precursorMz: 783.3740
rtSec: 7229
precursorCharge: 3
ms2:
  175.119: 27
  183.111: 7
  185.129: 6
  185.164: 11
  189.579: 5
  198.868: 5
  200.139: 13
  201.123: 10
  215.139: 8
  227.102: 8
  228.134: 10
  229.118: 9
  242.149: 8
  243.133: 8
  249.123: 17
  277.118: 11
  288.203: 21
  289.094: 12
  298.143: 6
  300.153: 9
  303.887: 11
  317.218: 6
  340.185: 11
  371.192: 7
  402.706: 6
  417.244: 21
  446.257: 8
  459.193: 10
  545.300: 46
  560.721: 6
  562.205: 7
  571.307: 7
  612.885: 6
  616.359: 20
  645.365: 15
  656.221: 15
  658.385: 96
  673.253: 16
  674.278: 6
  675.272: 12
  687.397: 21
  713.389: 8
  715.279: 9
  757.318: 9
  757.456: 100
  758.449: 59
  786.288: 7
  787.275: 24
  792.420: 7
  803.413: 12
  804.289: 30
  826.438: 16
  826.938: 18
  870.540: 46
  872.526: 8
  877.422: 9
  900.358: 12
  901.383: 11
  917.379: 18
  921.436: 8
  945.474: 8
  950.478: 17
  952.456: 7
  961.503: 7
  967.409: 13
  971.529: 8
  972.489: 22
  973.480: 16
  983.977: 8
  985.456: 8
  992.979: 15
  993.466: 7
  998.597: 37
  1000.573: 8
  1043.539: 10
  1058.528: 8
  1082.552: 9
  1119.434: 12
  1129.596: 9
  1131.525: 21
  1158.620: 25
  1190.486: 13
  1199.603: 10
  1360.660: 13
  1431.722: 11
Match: QWDDQMLSDAC(cam)QLVLQEIR - 0.99
PTMs: carbamidomethylation on C11
Chemical formula: C99H158N28O34S2
Precursor error: +2.8 ppm
Cleavages seen: 13 of 18
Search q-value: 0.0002
Source protein: Aldehyde oxidase 4 (Aox4, Q3TYQ9)
Precursor neutral mass: 2347.100 Da
Order taken from the database: Q1-Q5, S8-D9
Marked peaks: 175.12: y1; 183.11: int(LS-H2O); 201.12: int(LS); 215.14: int(EI-CO); 242.15: int(QL); 243.13: int(EI); 288.20: y2; 289.09: int(C(cam)Q); 371.19: int(LQE); 417.24: y3; 545.30: y4; 571.31: y9-NH3++; 656.22: b5-NH3; 658.39: y5; 673.25: b5; 757.46: y6; 786.29: b6-H2O; 787.28: b6-NH3; 804.29: b6; 870.54: y7; 900.36: b7-NH3; 917.38: b7; 998.60: y8; 1119.43: b9; 1158.62: y9; 1190.49: b10; 1431.72: y12

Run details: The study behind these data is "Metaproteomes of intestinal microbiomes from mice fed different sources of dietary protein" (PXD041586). Sample details: strain: C57BL/6J; material: feces; treatment: 20% casein protein diet. For digestion, trypsin was used. Measured on Q Exactive HF (HCD).